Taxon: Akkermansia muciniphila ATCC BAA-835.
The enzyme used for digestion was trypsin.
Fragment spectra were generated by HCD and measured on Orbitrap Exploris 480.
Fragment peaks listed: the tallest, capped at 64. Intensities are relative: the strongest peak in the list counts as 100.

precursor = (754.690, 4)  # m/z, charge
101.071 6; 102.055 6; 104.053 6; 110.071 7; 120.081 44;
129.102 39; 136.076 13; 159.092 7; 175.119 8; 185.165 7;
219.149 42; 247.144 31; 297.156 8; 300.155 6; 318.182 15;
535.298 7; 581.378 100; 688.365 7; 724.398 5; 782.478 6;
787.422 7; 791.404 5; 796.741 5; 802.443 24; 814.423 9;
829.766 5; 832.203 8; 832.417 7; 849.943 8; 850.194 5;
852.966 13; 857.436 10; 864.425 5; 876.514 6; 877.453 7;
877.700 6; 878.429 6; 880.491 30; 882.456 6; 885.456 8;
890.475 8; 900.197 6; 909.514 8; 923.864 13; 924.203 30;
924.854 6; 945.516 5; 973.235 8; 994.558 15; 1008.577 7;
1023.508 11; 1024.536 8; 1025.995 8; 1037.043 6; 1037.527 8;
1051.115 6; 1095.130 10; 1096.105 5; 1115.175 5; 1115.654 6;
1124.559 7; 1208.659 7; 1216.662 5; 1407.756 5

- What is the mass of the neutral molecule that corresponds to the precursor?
  From (m/z − 1.00728) × 4 we get 3014.731 Da.

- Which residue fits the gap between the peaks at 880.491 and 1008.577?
  The difference is 128.086, which corresponds to lysine (K), residue mass 128.095.

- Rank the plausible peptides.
  VFAAGELVKLGLITPAQVAEKPSDPPIVR (almost certain, 99%)

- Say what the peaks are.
  101.071	immonium Q
102.055	immonium E
120.081	immonium F
175.119	y1
219.149	a2
247.144	b2
297.156	internal-PAQ
300.155	internal-GEL
318.182	b3
535.298	y15^3+
581.378	y5
688.365	b7
787.422	b8
802.443	y15^2+
852.966	y16^2+
876.514	y25^3+
880.491	y8
900.197	y26^3+
909.514	y17^2+
923.864	y27^3+
924.203	y27^3+ isotope
994.558	y19^2+
1008.577	y9
1051.115	y20^2+
1208.659	y11

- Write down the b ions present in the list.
  b2, b3, b7 and b8.